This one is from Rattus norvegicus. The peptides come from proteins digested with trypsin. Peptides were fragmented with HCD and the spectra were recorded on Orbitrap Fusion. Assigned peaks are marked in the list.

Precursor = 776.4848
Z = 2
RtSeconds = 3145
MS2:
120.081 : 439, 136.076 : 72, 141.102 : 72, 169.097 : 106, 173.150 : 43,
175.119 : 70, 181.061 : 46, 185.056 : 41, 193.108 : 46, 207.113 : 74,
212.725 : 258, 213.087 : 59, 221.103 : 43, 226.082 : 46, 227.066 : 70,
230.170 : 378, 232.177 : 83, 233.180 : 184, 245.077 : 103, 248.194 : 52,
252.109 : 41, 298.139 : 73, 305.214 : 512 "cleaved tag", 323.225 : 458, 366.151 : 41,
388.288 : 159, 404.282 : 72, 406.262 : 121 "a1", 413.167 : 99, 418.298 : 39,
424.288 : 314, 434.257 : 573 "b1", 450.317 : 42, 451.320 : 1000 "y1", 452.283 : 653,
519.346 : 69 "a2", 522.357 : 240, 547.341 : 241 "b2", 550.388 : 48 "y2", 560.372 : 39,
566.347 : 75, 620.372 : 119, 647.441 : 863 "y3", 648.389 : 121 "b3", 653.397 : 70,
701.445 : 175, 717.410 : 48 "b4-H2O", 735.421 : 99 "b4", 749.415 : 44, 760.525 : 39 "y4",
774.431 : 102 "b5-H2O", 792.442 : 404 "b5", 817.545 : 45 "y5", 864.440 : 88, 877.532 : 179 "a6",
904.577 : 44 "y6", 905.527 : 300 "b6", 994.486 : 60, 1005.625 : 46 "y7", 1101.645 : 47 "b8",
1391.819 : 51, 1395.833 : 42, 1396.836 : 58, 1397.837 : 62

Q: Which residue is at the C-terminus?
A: Lysine (K)

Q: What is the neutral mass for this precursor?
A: Computed: 1550.955 Da. Method: (m/z − 1.00728) × 2.

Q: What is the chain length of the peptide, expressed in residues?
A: The peptide is 9 residues long.

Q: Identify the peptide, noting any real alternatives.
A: (+304.21)-EITSGLPVK(+304.21) - 0.99

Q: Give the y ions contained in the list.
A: y1, y2, y3, y4, y5, y6 and y7.

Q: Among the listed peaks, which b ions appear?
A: b1, b2, b3, b4, b5, b6 and b8.

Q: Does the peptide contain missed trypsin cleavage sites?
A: None were missed.

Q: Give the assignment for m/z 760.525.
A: m/z 760.525 is labelled y4, which refers to the last 4 residues (LPVK), charge 1+.